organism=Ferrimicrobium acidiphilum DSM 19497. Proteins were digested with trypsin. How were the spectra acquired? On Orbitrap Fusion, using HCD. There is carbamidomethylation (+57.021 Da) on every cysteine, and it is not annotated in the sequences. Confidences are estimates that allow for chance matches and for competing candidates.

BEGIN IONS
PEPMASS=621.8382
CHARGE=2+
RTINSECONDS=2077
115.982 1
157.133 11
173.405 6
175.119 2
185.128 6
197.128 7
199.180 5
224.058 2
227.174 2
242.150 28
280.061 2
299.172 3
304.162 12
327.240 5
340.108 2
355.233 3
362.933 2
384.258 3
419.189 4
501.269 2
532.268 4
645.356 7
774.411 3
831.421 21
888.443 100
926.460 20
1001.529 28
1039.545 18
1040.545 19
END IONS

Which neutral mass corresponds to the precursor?
Computed: 1241.662 Da. Method: (m/z − 1.00728) × 2.

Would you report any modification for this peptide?
Yes. Present: deamidation on Q7 and deamidation on Q11.

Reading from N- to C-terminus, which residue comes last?
It is arginine (R).

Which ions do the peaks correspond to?
int(AL-28) at 157.13; y1 at 175.12; int(AL) at 185.13; int(LL-28) at 199.18; int(LL) at 227.17; b3 at 242.15; y2 at 304.16; a4 at 327.24; b4 at 355.23; y3 at 419.19; y9(2+) at 501.27; y4 at 532.27; y5 at 645.36; y7 at 831.42; y8 at 888.44; y9 at 1001.53

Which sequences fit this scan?
GALLGGQ(+0.98)LLDQ(+0.98)R (confident)